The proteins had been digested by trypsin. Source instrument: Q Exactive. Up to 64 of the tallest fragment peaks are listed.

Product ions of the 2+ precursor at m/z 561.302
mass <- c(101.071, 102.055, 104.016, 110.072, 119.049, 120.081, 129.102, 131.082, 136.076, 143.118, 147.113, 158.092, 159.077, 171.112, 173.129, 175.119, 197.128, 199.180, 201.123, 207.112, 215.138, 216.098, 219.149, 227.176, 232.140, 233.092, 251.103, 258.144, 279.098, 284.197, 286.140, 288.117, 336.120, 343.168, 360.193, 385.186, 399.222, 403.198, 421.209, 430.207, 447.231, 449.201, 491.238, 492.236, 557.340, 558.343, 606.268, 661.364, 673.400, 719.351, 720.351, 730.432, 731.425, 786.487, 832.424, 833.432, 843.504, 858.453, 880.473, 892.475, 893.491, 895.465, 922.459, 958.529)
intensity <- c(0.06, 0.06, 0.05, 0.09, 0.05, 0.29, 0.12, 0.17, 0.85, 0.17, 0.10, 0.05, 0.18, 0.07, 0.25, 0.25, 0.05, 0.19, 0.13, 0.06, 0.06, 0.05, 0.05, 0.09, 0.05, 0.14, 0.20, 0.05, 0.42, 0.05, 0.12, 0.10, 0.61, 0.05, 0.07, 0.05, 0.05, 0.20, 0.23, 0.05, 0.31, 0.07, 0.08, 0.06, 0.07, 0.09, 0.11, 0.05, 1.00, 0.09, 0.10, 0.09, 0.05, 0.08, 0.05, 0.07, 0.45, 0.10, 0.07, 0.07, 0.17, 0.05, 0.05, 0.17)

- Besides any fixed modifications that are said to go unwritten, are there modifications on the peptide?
  No, none.

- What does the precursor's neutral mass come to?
  Subtract 1.00728 from the m/z and multiply the result by 2: 1120.589 Da.

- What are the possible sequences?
  1. YDGIILSQGR (near certain, 99%)

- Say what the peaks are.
  175.119 -> y1+; 232.140 -> y2+; 447.231 -> y4+; 673.400 -> y6+; 786.487 -> y7+; 843.504 -> y8+; 958.529 -> y9+; 279.098 -> b2+; 336.120 -> b3+; 449.201 -> b4+; 158.092 -> y1-NH3+; 430.207 -> y4-NH3+; 251.103 -> a2+; 421.209 -> a4+; 143.118 -> internal-GI-CO; 171.112 -> internal-GI; 173.129 -> internal-LS-CO; 199.180 -> internal-II-CO; 201.123 -> internal-LS; 216.098 -> internal-SQ; 227.176 -> internal-II; 284.197 -> internal-GII; 286.140 -> internal-DGI; 399.222 -> internal-DGII; 101.071 -> immonium Q; 136.076 -> immonium Y

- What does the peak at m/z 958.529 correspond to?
  At m/z 958.529: y9+, corresponding to the last 9 residues (DGIILSQGR), charge 1+.